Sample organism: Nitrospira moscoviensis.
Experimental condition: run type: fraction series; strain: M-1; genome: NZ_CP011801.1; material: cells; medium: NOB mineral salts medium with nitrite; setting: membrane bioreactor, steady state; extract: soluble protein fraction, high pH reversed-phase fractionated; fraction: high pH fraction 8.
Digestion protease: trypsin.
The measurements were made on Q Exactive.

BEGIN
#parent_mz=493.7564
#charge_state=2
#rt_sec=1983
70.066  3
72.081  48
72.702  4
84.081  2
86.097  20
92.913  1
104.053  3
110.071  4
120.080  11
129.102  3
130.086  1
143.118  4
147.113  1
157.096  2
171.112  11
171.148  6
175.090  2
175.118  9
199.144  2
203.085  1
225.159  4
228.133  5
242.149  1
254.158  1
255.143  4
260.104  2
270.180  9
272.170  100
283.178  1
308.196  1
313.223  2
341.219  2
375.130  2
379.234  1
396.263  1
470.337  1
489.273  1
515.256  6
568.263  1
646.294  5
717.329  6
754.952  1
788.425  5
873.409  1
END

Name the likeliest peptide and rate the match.
LGVAMGADPR
Confidence in the match: 0.99

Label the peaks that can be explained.
* 70.066 = immonium P
* 72.081 = immonium V
* 86.097 = immonium L/I
* 104.053 = immonium M
* 129.102 = int GV-CO
* 143.118 = a2
* 157.096 = int GV
* 171.112 = b2
* 175.090 = int AM-CO
* 175.118 = y1
* 203.085 = int AM
* 228.133 = int GVA
* 254.158 = y2-H2O
* 255.143 = y2-NH3
* 260.104 = int AMG
* 270.180 = b3
* 272.170 = y2
* 313.223 = a4
* 341.219 = b4
* 375.130 = int MGAD
* 515.256 = y5
* 646.294 = y6
* 717.329 = y7

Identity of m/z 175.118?
The signal at m/z 175.118 is annotated y1: the last residue (R), charge 1+.

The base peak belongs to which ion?
Peak at m/z 272.170, assigned y2: the last 2 residues (PR), charge 1+.

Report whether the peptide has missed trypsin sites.
None.